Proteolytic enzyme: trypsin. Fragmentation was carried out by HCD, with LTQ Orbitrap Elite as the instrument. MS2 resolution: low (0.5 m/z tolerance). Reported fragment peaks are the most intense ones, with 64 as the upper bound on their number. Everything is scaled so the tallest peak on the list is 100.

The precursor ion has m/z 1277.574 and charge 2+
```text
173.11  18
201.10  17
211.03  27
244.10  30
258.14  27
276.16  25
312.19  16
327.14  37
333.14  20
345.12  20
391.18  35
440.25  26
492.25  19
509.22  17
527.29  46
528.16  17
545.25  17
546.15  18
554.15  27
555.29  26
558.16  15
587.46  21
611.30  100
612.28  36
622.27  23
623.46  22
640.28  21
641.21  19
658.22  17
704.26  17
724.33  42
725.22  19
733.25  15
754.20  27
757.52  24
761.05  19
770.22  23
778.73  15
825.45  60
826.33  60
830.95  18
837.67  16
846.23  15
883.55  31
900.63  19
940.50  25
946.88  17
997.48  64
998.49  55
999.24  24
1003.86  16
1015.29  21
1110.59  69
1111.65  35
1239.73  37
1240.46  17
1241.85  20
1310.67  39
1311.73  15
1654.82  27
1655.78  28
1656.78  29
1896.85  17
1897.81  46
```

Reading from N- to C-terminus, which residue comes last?
Lysine (K).

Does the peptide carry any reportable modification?
No, none to report.

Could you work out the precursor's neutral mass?
Multiplying (m/z − 1.00728) by 2 gives a neutral mass of 2553.133 Da.

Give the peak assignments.
y2 +EK	276.16
y3 +D	391.18
y4 +Y	554.15
y5 +G	611.30
y6 +L	724.33
y7 +T	825.45
y8 +D	940.50
y9 +G	997.48
y10 +L	1110.59
y11 +E	1239.73
y12 +A	1310.67
y15 +DND	1654.82
y17 +NQ	1896.85
b2 +SL	201.10
b5 +DQT	545.25
b8 +INQ	900.63
y2-H2O	258.14
b5-H2O	527.29
b6-H2O	640.28
b8-NH3	883.55
a2	173.11
b5-H2O M+1	528.16
y5 M+1	612.28
y6 M+1	725.22
y10 M+1	1111.65
y12 M+1	1311.73
y15 M+1	1655.78

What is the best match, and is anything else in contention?
1) SLDQTINQDNDAELGDTLGYDEK [0.99]

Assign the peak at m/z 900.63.
It is b8 at m/z 900.63: the first 8 residues (SLDQTINQ), charge 1+.

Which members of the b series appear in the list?
b2, b5 and b8.

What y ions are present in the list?
y2, y3, y4, y5, y6, y7, y8, y9, y10, y11, y12, y15 and y17.